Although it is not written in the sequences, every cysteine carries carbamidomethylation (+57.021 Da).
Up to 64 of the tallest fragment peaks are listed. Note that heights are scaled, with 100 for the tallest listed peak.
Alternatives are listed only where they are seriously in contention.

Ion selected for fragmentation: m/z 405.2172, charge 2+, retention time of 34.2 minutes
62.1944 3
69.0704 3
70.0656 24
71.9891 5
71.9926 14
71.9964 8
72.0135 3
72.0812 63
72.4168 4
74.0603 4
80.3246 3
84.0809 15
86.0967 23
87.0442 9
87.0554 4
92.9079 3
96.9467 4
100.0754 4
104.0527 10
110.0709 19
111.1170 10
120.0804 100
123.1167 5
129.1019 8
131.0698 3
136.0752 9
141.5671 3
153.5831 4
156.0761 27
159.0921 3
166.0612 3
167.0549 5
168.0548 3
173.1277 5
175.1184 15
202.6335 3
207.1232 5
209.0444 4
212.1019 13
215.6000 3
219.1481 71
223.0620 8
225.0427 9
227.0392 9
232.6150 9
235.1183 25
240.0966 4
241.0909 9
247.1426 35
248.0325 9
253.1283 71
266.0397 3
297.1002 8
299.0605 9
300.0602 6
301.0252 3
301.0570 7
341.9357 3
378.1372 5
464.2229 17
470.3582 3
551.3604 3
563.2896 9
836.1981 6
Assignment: FVVPNPH
ID confidence: more likely than not
Neutral mass: 808.420 Da
Assignments: {"70.0656": "imm. P", "72.0812": "imm. V", "87.0554": "imm. N", "110.0709": "imm. H", "120.0804": "imm. F", "156.0761": "y1", "212.1019": "internal PN", "219.1481": "a2", "232.6150": "y4(2+)", "235.1183": "y2-H2O", "247.1426": "b2", "253.1283": "y2", "464.2229": "y4", "563.2896": "y5"}

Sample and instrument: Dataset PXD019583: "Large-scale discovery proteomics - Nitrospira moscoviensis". The sample material stems from Nitrospira moscoviensis. Sample details: run type: fraction series; strain: M-1; genome: NZ_CP011801.1; material: cells; medium: NOB mineral salts medium with nitrite; setting: membrane bioreactor, steady state; extract: soluble protein fraction, high pH reversed-phase fractionated; fraction: high pH fraction 8. Enzyme used for proteolysis: trypsin. Instrument = Q Exactive.